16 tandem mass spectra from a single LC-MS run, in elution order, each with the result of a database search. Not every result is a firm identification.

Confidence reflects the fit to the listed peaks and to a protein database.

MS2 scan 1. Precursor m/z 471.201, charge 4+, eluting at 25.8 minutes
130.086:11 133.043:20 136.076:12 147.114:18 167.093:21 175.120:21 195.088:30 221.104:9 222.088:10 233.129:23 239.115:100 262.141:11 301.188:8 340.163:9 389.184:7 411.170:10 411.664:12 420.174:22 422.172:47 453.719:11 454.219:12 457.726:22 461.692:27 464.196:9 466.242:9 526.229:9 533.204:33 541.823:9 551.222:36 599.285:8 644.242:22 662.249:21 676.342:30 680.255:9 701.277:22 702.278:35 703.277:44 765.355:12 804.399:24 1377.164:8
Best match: THTGEKPYQC[+57.0215]EEC[+57.0215]DK
Estimated confidence: 99%
Annotation:
* 147.114 = y1
* 262.141 = y2
* 422.172 = y3
* 680.255 = y5
* 239.115 = b2
* 340.163 = b3
* 526.229 = b5
* 457.726 = b8²⁺
* 130.086 = y1-NH3
* 533.204 = y4-H2O
* 662.249 = y5-H2O
* 221.104 = b2-H2O
* 389.184 = int(PYQ)
* 133.043 = imm C(cam)
* 136.076 = imm Y

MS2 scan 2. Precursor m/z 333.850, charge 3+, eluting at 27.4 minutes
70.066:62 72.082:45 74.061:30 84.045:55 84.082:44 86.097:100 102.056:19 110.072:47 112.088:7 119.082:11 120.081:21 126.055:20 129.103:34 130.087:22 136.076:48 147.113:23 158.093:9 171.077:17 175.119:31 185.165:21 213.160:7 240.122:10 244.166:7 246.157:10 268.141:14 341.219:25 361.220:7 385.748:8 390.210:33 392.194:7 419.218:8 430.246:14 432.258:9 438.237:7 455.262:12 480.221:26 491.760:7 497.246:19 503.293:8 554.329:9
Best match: QRPDLGSAR
Estimated confidence: 99%
Annotation:
* 175.119 = y1
* 246.157 = y2
* 390.210 = y4
* 503.293 = y5
* 497.246 = b4
* 158.093 = y1-NH3
* 268.141 = b2-NH3
* 480.221 = b4-NH3
* 240.122 = b4-H2O²⁺
* 70.066 = imm P
* 84.045 = imm Q-NH3
* 86.097 = imm L/I
* 112.088 = imm R-NH3

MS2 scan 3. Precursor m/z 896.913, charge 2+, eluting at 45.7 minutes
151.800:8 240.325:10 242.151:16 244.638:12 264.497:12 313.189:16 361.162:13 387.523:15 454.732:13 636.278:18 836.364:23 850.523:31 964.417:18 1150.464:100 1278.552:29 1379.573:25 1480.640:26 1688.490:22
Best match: AAVATTQGEQEAAETC[+57.0215]R
Estimated confidence: 99%
Annotation:
* 636.278 = y5
* 836.364 = y7
* 964.417 = y8
* 1278.552 = y11
* 1379.573 = y12
* 1480.640 = y13
* 242.151 = b3
* 313.189 = b4

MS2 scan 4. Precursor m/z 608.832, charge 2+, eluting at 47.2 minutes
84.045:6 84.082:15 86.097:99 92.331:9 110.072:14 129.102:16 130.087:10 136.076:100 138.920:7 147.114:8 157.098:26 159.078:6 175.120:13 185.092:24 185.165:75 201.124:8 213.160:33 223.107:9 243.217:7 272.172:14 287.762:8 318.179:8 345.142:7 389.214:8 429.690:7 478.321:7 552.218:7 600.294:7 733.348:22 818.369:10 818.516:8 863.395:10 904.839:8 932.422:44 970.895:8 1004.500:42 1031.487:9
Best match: VISALSEQANGK
Estimated confidence: 90%
Annotation:
* 147.114 = y1
* 318.179 = y3
* 389.214 = y4
* 733.348 = y7
* 1004.500 = y10
* 213.160 = b2
* 129.102 = y1-H2O
* 130.087 = y1-NH3
* 185.165 = a2
* 159.078 = int(SA)
* 201.124 = int(IS)
* 345.142 = int(SEQ)
* 84.045 = imm E-H2O
* 84.082 = imm K-NH3
* 86.097 = imm L/I

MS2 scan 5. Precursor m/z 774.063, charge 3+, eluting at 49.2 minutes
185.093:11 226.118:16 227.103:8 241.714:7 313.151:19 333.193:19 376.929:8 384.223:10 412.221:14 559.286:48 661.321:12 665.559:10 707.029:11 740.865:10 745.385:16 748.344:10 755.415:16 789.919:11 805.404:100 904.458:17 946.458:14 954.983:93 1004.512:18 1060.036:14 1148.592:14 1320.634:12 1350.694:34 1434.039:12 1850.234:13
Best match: SPQVTTENITTNTKPQTSTSGK
Estimated confidence: 90%
Annotation:
* 805.404 = y8
* 1148.592 = y11
* 1350.694 = y13
* 904.458 = y17²⁺
* 954.983 = y18²⁺
* 1004.512 = y19²⁺
* 185.093 = b2
* 313.151 = b3
* 412.221 = b4
* 1060.036 = y20-NH3²⁺
* 384.223 = a4
* 226.118 = int(PQ)

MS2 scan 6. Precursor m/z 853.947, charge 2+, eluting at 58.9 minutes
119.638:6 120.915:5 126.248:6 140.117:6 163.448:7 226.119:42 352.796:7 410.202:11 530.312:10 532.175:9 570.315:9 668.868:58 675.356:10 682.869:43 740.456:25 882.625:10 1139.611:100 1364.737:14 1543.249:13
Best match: ASPSPQPSSQPLQINR
Estimated confidence: 90%
Annotation:
* 530.312 = y4
* 740.456 = y6
* 1139.611 = y10
* 570.315 = y10²⁺
* 1364.737 = y12
* 682.869 = y12²⁺
* 226.119 = int(PQ)

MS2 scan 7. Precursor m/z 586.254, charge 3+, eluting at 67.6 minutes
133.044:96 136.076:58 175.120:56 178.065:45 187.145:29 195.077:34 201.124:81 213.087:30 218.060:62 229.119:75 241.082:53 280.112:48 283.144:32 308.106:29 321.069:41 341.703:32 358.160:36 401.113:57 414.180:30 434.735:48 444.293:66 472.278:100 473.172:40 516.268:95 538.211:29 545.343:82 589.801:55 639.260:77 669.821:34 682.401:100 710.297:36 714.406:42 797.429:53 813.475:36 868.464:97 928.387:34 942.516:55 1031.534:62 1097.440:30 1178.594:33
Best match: EEC[+57.0215]C[+57.0215]FYADHTGLVR
Estimated confidence: 70%
Other contenders: EEC[+57.0215]C[+57.0215]FYADHTGIVR, 30%
Annotation, assuming the first:
* 175.120 = y1
* 444.293 = y4
* 545.343 = y5
* 682.401 = y6
* 341.703 = y6²⁺
* 797.429 = y7
* 868.464 = y8
* 434.735 = y8²⁺
* 1031.534 = y9
* 516.268 = y9²⁺
* 1178.594 = y10
* 589.801 = y10²⁺
* 669.821 = y11²⁺
* 241.082 = b2-H2O
* 401.113 = b3-H2O
* 280.112 = int(C[+57.0215]F-CO)
* 308.106 = int(C[+57.0215]F)
* 321.069 = int(C[+57.0215]C[+57.0215])
* 133.044 = imm C(cam)
* 136.076 = imm Y

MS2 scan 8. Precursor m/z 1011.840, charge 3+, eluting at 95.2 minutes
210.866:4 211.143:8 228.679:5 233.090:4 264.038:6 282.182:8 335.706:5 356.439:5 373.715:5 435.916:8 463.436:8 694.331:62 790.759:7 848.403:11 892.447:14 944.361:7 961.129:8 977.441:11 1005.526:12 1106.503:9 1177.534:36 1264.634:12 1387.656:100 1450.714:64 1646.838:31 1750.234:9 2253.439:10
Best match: SVVSDAPVHITASGEPVPIAEESEELDQK
Estimated confidence: 90%
Annotation:
* 848.403 = y7
* 977.441 = y8
* 1106.503 = y9
* 1177.534 = y10
* 1387.656 = y12
* 694.331 = y12²⁺
* 892.447 = b9
* 1005.526 = b10
* 1264.634 = b13
* 1450.714 = b15
* 1646.838 = b17
* 211.143 = int(PI)
* 282.182 = int(PIA)

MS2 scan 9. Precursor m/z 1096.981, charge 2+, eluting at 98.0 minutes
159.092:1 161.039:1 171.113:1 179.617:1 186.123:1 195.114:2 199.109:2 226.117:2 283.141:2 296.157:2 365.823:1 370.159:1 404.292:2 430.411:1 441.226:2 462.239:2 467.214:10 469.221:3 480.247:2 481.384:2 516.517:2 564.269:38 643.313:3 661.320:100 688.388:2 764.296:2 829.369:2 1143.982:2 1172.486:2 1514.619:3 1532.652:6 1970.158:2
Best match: ETTQEDPQGWTC[+57.0215]VPPPTSY
Estimated confidence: 90%
Annotation:
* 370.159 = y3
* 467.214 = y4
* 564.269 = y5
* 661.320 = y6
* 1172.486 = b10
* 643.313 = y6-H2O
* 1514.619 = b13-H2O
* 171.113 = int(PT-CO)
* 195.114 = int(PP)
* 199.109 = int(PT)
* 226.117 = int(PQ)
* 283.141 = int(PQG)
* 469.221 = int(PQGW)
* 480.247 = int(PPPTS)
* 159.092 = imm W

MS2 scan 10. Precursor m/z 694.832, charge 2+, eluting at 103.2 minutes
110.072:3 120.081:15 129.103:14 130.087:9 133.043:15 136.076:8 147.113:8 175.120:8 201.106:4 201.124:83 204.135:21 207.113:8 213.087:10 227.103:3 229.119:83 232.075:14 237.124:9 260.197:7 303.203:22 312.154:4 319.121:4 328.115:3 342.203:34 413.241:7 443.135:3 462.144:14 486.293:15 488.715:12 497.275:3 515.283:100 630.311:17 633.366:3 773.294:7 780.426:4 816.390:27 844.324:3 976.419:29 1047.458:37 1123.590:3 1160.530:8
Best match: DLLAC[+57.0215]WDPDVGK
Estimated confidence: 99%
Annotation:
* 147.113 = y1
* 204.135 = y2
* 303.203 = y3
* 515.283 = y5
* 630.311 = y6
* 816.390 = y7
* 976.419 = y8
* 488.715 = y8²⁺
* 1047.458 = y9
* 229.119 = b2
* 342.203 = b3
* 413.241 = b4
* 129.103 = y1-H2O
* 130.087 = y1-NH3
* 497.275 = y5-H2O
* 201.124 = a2
* 213.087 = int(DP)
* 232.075 = int(AC[+57.0215])
* 312.154 = int(PDV)
* 328.115 = int(DPD)
* 462.144 = int(C[+57.0215]WD)
* 133.043 = imm C(cam)

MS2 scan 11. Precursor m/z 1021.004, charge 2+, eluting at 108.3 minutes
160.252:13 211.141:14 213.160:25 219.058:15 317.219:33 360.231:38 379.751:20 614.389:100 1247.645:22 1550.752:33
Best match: VLFMSSEENQDFPTVGLK
Estimated confidence: 90%
Annotation:
* 317.219 = y3
* 614.389 = y6
* 1247.645 = y11
* 1550.752 = y14
* 213.160 = b2
* 360.231 = b3

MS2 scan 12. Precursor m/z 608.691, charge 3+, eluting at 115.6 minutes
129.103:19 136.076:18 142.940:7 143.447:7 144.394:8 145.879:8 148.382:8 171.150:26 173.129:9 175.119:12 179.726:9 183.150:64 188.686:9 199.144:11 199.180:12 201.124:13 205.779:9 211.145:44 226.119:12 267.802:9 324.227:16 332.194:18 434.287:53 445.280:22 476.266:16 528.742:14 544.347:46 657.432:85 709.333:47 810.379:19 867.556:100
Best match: VVSSEALDGVPILVLANK
Estimated confidence: 90%
Annotation:
* 332.194 = y3
* 445.280 = y4
* 544.347 = y5
* 657.432 = y6
* 434.287 = y8²⁺
* 199.144 = b2
* 129.103 = y1-H2O
* 171.150 = a2
* 183.150 = int(PI-CO)
* 211.145 = int(PI)
* 324.227 = int(PIL)

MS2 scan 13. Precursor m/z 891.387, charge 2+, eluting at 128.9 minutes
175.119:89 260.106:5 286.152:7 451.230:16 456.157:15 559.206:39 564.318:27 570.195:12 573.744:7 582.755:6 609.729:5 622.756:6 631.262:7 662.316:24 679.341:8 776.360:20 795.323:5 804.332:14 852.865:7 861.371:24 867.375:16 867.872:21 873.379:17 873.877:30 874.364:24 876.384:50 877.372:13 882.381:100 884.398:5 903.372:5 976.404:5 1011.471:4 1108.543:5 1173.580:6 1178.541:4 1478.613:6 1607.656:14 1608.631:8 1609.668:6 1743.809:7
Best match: no confident match

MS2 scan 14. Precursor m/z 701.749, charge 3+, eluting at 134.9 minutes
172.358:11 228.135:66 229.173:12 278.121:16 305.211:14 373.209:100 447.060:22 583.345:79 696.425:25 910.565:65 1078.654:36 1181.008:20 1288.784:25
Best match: VQFGPVVALNPATLLPLPEK
Estimated confidence: 90%
Annotation:
* 373.209 = y3
* 583.345 = y5
* 696.425 = y6
* 910.565 = y8
* 1078.654 = y10
* 228.135 = b2

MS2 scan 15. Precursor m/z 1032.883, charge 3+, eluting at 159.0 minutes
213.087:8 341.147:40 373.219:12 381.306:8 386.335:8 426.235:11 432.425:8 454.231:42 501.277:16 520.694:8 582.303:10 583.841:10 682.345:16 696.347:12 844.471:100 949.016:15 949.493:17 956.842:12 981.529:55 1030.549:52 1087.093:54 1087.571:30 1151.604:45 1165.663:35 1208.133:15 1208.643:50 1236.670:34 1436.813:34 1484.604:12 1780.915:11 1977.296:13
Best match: DLPDQLLELYQQGFSLAALHPFVQPTR
Estimated confidence: 90%
Annotation:
* 373.219 = y3
* 501.277 = y4
* 844.471 = y7
* 981.529 = y8
* 1165.663 = y10
* 1236.670 = y11
* 1436.813 = y13
* 949.016 = y17²⁺
* 1030.549 = y18²⁺
* 1087.093 = y19²⁺
* 1151.604 = y20²⁺
* 1208.133 = y21²⁺
* 956.842 = y25³⁺
* 682.345 = b6
* 213.087 = int(PD)
* 341.147 = int(PDQ)
* 426.235 = int(VQPT)
* 454.231 = int(LPDQ)

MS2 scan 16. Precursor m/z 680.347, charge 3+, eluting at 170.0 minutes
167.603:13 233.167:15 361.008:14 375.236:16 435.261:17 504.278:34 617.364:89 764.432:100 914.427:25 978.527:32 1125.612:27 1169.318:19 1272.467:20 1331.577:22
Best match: AGPSDMELLFDVFLETVR
Estimated confidence: 90%
Annotation:
* 375.236 = y3
* 504.278 = y4
* 617.364 = y5
* 764.432 = y6
* 978.527 = y8
* 914.427 = b9

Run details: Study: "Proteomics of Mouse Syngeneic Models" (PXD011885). The sample derives from Mus musculus. The proteins had been digested by trypsin. Instrument and fragmentation method: Q Exactive, HCD.